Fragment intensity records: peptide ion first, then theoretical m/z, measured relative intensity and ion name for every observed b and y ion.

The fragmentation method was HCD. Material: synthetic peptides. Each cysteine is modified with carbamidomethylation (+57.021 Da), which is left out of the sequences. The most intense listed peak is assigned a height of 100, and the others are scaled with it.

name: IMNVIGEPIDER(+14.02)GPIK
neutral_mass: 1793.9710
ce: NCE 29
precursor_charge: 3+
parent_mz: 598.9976
peak | MZ | Height | Ion
1 | 147.113 | 4 | y1
2 | 245.132 | 25 | b2
3 | 357.219 | 4 | y6(2+)
4 | 359.175 | 27 | b3
5 | 414.271 | 1 | y4
6 | 458.243 | 14 | b4
7 | 519.801 | 50 | y9(2+)
8 | 584.322 | 4 | y10(2+)
9 | 612.833 | 64 | y11(2+)
10 | 669.375 | 100 | y12(2+)
11 | 713.430 | 14 | y6
12 | 718.909 | 24 | y13(2+)
13 | 768.398 | 2 | b14(2+)
14 | 775.930 | 83 | y14(2+)
15 | 828.457 | 6 | y7
16 | 841.451 | 23 | y15(2+)
17 | 941.541 | 2 | y8
18 | 1038.594 | 46 | y9
19 | 1167.637 | 2 | y10
20 | 1224.658 | 21 | y11
21 | 1337.742 | 8 | y12

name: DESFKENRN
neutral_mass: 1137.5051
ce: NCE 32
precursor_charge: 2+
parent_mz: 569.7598
peak | MZ | Height | Ion
1 | 133.061 | 44 | y1
2 | 245.077 | 94 | b2
3 | 330.675 | 29 | y5(2+)
4 | 332.109 | 39 | b3
5 | 403.205 | 49 | y3
6 | 404.209 | 44 | y6(2+)
7 | 447.725 | 100 | y7(2+)
8 | 503.733 | 43 | b8(2+)
9 | 512.246 | 68 | y8(2+)
10 | 532.247 | 92 | y4
11 | 660.342 | 80 | y5
12 | 736.315 | 16 | b6
13 | 807.411 | 35 | y6
14 | 894.443 | 59 | y7

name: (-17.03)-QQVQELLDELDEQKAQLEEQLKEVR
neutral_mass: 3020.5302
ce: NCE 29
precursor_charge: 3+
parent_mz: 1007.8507
peak | MZ | Height | Ion
1 | 175.119 | 12 | y1
2 | 240.098 | 33 | b2
3 | 274.187 | 10 | y2
4 | 339.166 | 42 | b3
5 | 403.230 | 9 | y3
6 | 467.225 | 26 | b4
7 | 531.325 | 7 | y4
8 | 572.322 | 6 | y9(2+)
9 | 596.267 | 69 | b5
10 | 644.409 | 5 | y5
11 | 671.870 | 9 | y11(2+)
12 | 709.352 | 23 | b6
13 | 735.917 | 12 | y12(2+)
14 | 799.947 | 8 | y13(2+)
15 | 822.436 | 8 | b7
16 | 864.468 | 18 | y14(2+)
17 | 901.510 | 9 | y7
18 | 921.981 | 30 | y15(2+)
19 | 978.523 | 26 | y16(2+)
20 | 1030.553 | 14 | y8
21 | 1043.045 | 34 | y17(2+)
22 | 1100.558 | 90 | y18(2+)
23 | 1143.637 | 11 | y9
24 | 1157.100 | 100 | y19(2+)
25 | 1213.642 | 64 | y20(2+)
26 | 1271.695 | 10 | y10
27 | 1278.164 | 34 | y21(2+)
28 | 1342.193 | 17 | y22(2+)
29 | 1342.733 | 29 | y11

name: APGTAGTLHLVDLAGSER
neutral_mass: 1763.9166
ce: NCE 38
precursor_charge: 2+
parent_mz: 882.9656
peak | MZ | Height | Ion
1 | 169.097 | 12 | b2
2 | 175.119 | 28 | y1
3 | 226.119 | 9 | b3
4 | 304.162 | 3 | y2
5 | 327.166 | 18 | b4
6 | 391.194 | 4 | y3
7 | 398.203 | 4 | b5
8 | 448.215 | 14 | y4
9 | 455.225 | 1 | b6
10 | 480.261 | 5 | y9(2+)
11 | 519.252 | 19 | y5
12 | 548.791 | 12 | y10(2+)
13 | 556.273 | 3 | b7
14 | 605.333 | 2 | y11(2+)
15 | 632.336 | 100 | y6
16 | 669.357 | 4 | b8
17 | 684.367 | 3 | y13(2+)
18 | 719.886 | 5 | y14(2+)
19 | 747.363 | 37 | y7
20 | 770.410 | 4 | y15(2+)
21 | 798.921 | 3 | y16(2+)
22 | 806.416 | 8 | b9
23 | 846.432 | 59 | y8
24 | 847.447 | 29 | y17(2+)
25 | 919.500 | 6 | b10
26 | 959.516 | 72 | y9
27 | 1018.568 | 1 | b11
28 | 1096.575 | 74 | y10
29 | 1133.595 | 3 | b12
30 | 1209.659 | 24 | y11
31 | 1310.706 | 8 | y12
32 | 1367.728 | 22 | y13
33 | 1438.765 | 11 | y14
34 | 1596.834 | 8 | y16

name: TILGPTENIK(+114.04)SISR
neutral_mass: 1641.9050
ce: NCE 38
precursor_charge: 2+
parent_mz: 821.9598
peak | MZ | Height | Ion
1 | 175.119 | 21 | y1
2 | 215.139 | 69 | b2
3 | 262.151 | 24 | y2
4 | 328.223 | 3 | b3
5 | 375.235 | 12 | y3
6 | 385.245 | 2 | b4
7 | 462.267 | 51 | y4
8 | 581.315 | 4 | y9(2+)
9 | 629.841 | 15 | y10(2+)
10 | 658.352 | 6 | y11(2+)
11 | 704.405 | 67 | y5
12 | 817.489 | 36 | y6
13 | 931.532 | 73 | y7
14 | 1060.575 | 50 | y8
15 | 1161.622 | 42 | y9
16 | 1258.675 | 61 | y10
17 | 1315.696 | 100 | y11
18 | 1428.781 | 48 | y12

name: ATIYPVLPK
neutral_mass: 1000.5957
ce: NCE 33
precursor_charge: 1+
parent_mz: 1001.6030
peak | MZ | Height | Ion
1 | 147.113 | 10 | y1
2 | 244.166 | 100 | y2
3 | 286.176 | 44 | b3
4 | 357.250 | 51 | y3
5 | 449.239 | 39 | b4
6 | 546.292 | 28 | b5
7 | 553.371 | 84 | y5
8 | 645.361 | 33 | b6
9 | 716.434 | 17 | y6
10 | 758.445 | 9 | b7

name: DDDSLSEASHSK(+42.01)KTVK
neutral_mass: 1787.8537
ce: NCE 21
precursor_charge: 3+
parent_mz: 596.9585
peak | MZ | Height | Ion
1 | 147.113 | 1 | y1
2 | 231.061 | 30 | b2
3 | 346.088 | 16 | b3
4 | 433.120 | 13 | b4
5 | 435.264 | 1 | y7(2+)
6 | 478.780 | 3 | y8(2+)
7 | 514.298 | 6 | y9(2+)
8 | 529.207 | 2 | b10(2+)
9 | 546.204 | 7 | b5
10 | 578.820 | 13 | y10(2+)
11 | 622.336 | 100 | y11(2+)
12 | 633.236 | 2 | b6
13 | 678.878 | 46 | y12(2+)
14 | 722.394 | 54 | y13(2+)
15 | 779.907 | 95 | y14(2+)
16 | 837.421 | 3 | y15(2+)

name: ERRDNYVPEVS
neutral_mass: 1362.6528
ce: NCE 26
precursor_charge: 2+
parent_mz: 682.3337
peak | MZ | Height | Ion
1 | 205.118 | 6 | y2
2 | 286.151 | 2 | b2
3 | 336.165 | 2 | b5(2+)
4 | 417.696 | 6 | b6(2+)
5 | 431.214 | 81 | y4
6 | 442.252 | 3 | b3
7 | 467.230 | 48 | b7(2+)
8 | 515.757 | 8 | b8(2+)
9 | 530.282 | 6 | y5
10 | 557.279 | 18 | b4
11 | 580.278 | 100 | b9(2+)
12 | 617.812 | 55 | y10(2+)
13 | 629.812 | 84 | b10(2+)
14 | 671.322 | 2 | b5
15 | 807.388 | 4 | y7
16 | 834.385 | 3 | b6
17 | 933.454 | 16 | b7
18 | 1078.516 | 1 | y9

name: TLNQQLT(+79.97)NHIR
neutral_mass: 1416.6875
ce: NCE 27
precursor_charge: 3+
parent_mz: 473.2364
peak | MZ | Height | Ion
1 | 175.119 | 24 | y1
2 | 213.135 | 3 | y3(2+)
3 | 215.139 | 70 | b2
4 | 270.156 | 5 | y4(2+)
5 | 288.203 | 19 | y2
6 | 329.182 | 9 | b3
7 | 425.262 | 16 | y3
8 | 457.241 | 5 | b4
9 | 481.234 | 4 | y7(2+)
10 | 539.305 | 21 | y4
11 | 602.285 | 100 | y9(2+)
12 | 658.827 | 7 | y10(2+)
13 | 720.319 | 12 | y5
14 | 833.403 | 15 | y6
15 | 961.461 | 5 | y7

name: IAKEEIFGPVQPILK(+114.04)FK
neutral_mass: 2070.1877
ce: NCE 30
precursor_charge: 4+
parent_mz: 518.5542
peak | MZ | Height | Ion
1 | 147.113 | 4 | y1
2 | 185.128 | 9 | b2
3 | 294.181 | 14 | y2
4 | 313.223 | 2 | b3
5 | 342.700 | 2 | b6(2+)
6 | 416.234 | 2 | b7(2+)
7 | 430.274 | 41 | y6(2+)
8 | 442.266 | 3 | b4
9 | 444.745 | 38 | b8(2+)
10 | 493.271 | 21 | b9(2+)
11 | 536.319 | 33 | y3
12 | 542.805 | 13 | b10(2+)
13 | 571.309 | 19 | b5
14 | 592.364 | 7 | y9(2+)
15 | 593.345 | 2 | b15(3+)
16 | 606.835 | 9 | b11(2+)
17 | 620.874 | 5 | y10(2+)
18 | 649.403 | 81 | y4
19 | 655.361 | 3 | b12(2+)
20 | 684.393 | 20 | b6
21 | 694.408 | 4 | y11(2+)
22 | 762.487 | 12 | y5
23 | 831.461 | 10 | b7
24 | 859.540 | 100 | y6
25 | 888.483 | 33 | b8
26 | 985.535 | 1 | b9
27 | 987.599 | 2 | y7
28 | 1084.604 | 4 | b10
29 | 1212.662 | 1 | b11

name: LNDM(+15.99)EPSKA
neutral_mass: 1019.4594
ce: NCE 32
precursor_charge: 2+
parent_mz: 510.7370
peak | MZ | Height | Ion
1 | 218.150 | 34 | y2
2 | 228.134 | 27 | b2
3 | 305.182 | 15 | y3
4 | 402.235 | 100 | y4
5 | 531.277 | 22 | y5
6 | 678.313 | 32 | y6
7 | 793.340 | 84 | y7
8 | 907.383 | 92 | y8